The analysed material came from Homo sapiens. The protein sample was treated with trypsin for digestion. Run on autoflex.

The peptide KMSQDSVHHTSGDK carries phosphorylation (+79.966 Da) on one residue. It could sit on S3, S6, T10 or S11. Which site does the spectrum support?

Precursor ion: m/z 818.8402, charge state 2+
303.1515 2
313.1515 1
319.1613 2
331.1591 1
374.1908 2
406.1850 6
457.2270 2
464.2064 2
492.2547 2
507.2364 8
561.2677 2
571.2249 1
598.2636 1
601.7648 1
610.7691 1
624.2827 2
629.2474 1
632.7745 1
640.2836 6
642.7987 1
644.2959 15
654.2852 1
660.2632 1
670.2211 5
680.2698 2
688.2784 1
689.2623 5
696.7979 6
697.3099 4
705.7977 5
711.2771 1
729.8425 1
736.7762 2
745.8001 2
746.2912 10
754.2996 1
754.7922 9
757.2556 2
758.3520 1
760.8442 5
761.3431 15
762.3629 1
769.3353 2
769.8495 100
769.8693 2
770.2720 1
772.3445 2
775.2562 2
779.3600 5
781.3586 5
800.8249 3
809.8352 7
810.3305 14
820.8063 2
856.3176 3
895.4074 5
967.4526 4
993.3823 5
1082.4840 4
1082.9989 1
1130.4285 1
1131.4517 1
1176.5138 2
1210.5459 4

The site is S3: KMS[Phospho]QDSVHHTSGDK. What is seen for b5 at 670.2211, y9 at 967.4526 and y11 at 1210.5459 fits S3 and does not fit S6. Agreement with y5 at 507.2364, y6 at 644.2959 and b5 at 670.2211 is found for S3 but not for T10. Localization to S3 is in line with y5 at 507.2364, y6 at 644.2959 and b5 at 670.2211; localization to S11 is not.

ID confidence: firm, 99%
What each peak is: 319.1613 y3, 374.1908 internal VHH, 457.2270 b4-H3PO4, 507.2364 y5, 610.7691 b11-H3PO4++, 640.2836 y12-H3PO4++, 644.2959 y6, 670.2211 b5, 680.2698 y12-H2O++, 688.2784 b12++, 689.2623 y12++, 696.7979 b13-H3PO4++, 705.7977 y13-H3PO4++, 736.7762 b13-H2O++, 745.8001 b13++, 746.2912 y13-NH3++, 754.7922 y13++, 757.2556 b6, 758.3520 b7-H3PO4, 769.8495 precursor-H3PO4++, 781.3586 y7, 809.8352 precursor-H2O++, 810.3305 precursor-NH3++, 856.3176 b7, 895.4074 b8-H3PO4, 967.4526 y9, 993.3823 b8, 1082.4840 y10, 1130.4285 b9, 1210.5459 y11